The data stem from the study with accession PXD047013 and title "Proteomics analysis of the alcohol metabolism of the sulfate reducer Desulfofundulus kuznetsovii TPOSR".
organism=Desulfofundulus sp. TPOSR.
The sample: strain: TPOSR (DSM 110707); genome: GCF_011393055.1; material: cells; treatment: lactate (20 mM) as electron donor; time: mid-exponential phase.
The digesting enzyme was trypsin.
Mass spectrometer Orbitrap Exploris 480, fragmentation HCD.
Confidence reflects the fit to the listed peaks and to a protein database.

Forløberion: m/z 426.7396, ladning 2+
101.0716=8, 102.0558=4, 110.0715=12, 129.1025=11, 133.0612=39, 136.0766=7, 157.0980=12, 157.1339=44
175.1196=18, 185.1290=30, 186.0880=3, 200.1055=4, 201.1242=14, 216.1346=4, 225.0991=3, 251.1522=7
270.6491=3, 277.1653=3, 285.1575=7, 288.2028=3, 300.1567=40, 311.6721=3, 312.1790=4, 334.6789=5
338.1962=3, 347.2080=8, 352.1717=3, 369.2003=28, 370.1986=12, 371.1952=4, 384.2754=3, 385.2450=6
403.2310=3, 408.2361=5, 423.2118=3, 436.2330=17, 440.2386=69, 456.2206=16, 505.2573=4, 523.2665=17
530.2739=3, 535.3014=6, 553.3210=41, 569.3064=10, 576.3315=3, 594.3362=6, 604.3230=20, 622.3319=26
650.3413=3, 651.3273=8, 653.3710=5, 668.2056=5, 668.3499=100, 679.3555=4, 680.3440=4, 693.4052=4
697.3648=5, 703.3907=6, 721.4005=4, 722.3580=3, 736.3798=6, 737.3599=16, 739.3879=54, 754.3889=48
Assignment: LADIAGHR
Estimated probability: 99%
Formula: C36H61N13O11
Calculated mass: 851.4613 Da
Share of listed intensity explained: 55%
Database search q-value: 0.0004
Protein: DNA repair protein RecN (SAMN02745219_02221, A0A1M6I6M8)
Residues: 480-487
Precursor neutral mass: 851.465 Da
Peak labels: 110.0715: immonium H; 157.1339: a2; 175.1196: y1; 185.1290: b2; 277.1653: y5++; 300.1567: b3; 312.1790: y2; 334.6789: y6++; 352.1717: y3-NH3; 369.2003: y3; 370.1986: y7++; 371.1952: int(ADIA); 423.2118: y4-NH3; 440.2386: y4; 553.3210: y5; 650.3413: y6-H2O; 651.3273: y6-NH3; 668.3499: y6; 722.3580: y7-NH3; 739.3879: y7